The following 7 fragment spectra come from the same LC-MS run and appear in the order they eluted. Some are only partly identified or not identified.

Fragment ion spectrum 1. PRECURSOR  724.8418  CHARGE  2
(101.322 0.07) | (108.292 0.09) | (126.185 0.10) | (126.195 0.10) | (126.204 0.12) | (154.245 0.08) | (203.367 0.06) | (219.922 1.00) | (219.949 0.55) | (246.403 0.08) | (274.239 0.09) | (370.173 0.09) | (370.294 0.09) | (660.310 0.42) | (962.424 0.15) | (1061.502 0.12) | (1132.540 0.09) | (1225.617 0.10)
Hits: unknown

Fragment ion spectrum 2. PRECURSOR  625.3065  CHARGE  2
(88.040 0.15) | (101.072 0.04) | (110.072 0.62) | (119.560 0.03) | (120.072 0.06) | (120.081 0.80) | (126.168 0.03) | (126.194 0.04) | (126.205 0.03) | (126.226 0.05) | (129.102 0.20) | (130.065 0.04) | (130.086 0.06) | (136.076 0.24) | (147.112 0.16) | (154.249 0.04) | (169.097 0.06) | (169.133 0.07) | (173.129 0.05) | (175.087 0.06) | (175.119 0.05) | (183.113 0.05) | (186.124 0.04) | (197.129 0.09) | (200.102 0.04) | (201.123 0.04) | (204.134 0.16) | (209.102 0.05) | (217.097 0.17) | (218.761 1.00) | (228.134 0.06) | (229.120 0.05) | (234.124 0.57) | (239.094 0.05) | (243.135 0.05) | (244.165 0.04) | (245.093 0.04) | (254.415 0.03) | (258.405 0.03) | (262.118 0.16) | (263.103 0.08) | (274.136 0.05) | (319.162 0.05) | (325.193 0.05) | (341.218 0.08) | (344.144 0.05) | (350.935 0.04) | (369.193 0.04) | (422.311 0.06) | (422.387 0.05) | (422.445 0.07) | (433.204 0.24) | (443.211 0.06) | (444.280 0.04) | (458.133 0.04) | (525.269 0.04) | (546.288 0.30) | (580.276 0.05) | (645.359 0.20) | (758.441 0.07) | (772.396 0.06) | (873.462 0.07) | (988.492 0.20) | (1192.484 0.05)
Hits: unknown

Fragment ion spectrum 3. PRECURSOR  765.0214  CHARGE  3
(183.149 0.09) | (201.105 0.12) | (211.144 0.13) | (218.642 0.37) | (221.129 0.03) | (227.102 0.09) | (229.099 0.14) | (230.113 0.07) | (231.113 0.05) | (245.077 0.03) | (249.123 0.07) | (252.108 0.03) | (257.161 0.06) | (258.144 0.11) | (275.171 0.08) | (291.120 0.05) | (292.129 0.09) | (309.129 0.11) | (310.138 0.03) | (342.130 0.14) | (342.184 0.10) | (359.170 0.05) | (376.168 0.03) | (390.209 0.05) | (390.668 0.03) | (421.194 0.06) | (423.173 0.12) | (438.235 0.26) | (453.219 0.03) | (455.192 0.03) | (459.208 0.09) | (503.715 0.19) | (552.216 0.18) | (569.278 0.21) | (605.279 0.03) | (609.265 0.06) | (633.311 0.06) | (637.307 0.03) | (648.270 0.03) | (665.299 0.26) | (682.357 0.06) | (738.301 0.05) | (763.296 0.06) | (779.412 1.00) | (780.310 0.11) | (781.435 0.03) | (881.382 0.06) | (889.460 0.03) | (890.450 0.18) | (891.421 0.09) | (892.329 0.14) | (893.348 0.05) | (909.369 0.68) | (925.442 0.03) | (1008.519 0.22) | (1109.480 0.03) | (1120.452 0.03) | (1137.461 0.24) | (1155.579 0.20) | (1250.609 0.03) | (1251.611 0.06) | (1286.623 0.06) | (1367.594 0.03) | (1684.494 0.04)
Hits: unidentified

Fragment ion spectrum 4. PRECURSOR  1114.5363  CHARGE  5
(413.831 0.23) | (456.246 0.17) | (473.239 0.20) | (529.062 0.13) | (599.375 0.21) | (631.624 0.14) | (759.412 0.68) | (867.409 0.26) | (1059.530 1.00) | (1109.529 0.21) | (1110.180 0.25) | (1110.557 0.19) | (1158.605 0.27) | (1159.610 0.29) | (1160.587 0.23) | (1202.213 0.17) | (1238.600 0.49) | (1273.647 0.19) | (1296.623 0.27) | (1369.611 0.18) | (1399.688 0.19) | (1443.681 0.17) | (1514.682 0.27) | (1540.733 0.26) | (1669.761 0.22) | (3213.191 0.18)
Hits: unidentified

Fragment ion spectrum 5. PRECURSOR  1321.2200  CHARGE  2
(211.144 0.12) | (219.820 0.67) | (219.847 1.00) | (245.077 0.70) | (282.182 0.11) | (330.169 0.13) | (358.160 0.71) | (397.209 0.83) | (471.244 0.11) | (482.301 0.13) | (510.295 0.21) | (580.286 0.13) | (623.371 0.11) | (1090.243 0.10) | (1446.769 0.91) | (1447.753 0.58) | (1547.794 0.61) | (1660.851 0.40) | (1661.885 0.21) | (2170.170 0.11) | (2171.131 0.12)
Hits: not identified

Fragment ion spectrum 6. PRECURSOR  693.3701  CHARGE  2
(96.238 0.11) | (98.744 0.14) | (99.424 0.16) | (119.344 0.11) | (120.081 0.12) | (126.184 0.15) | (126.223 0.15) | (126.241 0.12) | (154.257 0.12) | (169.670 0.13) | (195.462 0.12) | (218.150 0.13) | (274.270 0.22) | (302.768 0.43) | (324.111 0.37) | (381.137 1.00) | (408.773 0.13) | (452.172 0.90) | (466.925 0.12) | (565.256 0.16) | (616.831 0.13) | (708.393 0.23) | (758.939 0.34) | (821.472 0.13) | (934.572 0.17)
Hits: unknown

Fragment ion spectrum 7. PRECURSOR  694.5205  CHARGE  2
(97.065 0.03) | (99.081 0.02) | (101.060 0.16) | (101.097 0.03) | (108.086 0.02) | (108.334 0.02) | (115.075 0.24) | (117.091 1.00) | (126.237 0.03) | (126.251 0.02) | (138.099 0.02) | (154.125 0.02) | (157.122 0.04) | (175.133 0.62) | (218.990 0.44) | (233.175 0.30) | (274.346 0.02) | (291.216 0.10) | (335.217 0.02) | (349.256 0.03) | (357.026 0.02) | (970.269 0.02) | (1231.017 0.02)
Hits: no reliable match

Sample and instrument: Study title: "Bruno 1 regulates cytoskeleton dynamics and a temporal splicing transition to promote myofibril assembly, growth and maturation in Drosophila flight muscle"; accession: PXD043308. Sample origin: Drosophila melanogaster. Recorded for this sample: material: flight muscle. Digestion of the proteins employed trypsin. Setup: Q Exactive HF, HCD.